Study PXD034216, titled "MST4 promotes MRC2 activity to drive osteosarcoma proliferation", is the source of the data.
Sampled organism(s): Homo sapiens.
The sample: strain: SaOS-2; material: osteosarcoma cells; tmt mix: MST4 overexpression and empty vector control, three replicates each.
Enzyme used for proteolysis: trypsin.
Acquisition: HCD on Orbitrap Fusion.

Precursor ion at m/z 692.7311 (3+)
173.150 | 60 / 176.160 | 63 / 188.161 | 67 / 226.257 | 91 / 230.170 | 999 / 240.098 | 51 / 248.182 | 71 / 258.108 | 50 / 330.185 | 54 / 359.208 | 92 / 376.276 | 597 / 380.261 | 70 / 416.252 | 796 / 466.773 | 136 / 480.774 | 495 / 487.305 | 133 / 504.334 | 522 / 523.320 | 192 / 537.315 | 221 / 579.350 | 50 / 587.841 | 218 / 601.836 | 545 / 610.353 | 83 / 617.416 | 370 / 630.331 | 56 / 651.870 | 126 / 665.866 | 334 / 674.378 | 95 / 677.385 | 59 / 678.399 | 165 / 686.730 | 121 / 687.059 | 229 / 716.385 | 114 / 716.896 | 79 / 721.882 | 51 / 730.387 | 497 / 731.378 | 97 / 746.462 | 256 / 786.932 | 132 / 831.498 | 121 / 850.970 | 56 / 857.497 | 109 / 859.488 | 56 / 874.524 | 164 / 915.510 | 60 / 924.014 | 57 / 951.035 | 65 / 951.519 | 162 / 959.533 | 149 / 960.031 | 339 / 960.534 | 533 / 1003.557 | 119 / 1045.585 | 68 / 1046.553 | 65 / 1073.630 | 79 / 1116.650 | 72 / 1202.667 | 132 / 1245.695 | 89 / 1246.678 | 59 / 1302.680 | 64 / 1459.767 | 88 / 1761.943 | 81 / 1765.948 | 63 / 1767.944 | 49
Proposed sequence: [TMT6plex]-EK[TMT6plex]DELEQELQK[TMT6plex], probability 99%
PTMs: a TMT 6/10/11-plex tag on the N-terminus, a TMT 6/10/11-plex tag on K2 and a TMT 6/10/11-plex tag on K11; Elemental formula: C82[13C]12H157N18[15N]3O30; Theoretical neutral mass: 2075.1719 Da; Explained intensity: 71%; Protein match: Microtubule cross-linking factor 1 (MTCL1, Q9Y4B5); Protein positions: 529-539; Taxon: Homo sapiens; Neutral mass: 2075.171 Da; Order not shown by the fragments: K2-D3
Fragment matches:
- whole tag, 230.170
- internal EQ-H2O, 240.098
- internal EQ, 258.108
- b1, 359.208
- y1, 376.276
- b3++, 416.252
- b4++, 480.774
- y2-NH3, 487.305
- y2, 504.334
- b5++, 537.315
- b6++, 601.836
- y3, 617.416
- b7++, 665.866
- parent-H2O+++, 686.730
- parent-NH3+++, 687.059
- b8-NH3++, 721.882
- b8++, 730.387
- y4, 746.462
- b9++, 786.932
- b3, 831.498
- y5-NH3, 857.497
- y10++, 859.488
- y5, 874.524
- b4, 960.534
- y6, 1003.557
- b5, 1073.630
- y7, 1116.650
- b6, 1202.667
- y8, 1245.695
- b8, 1459.767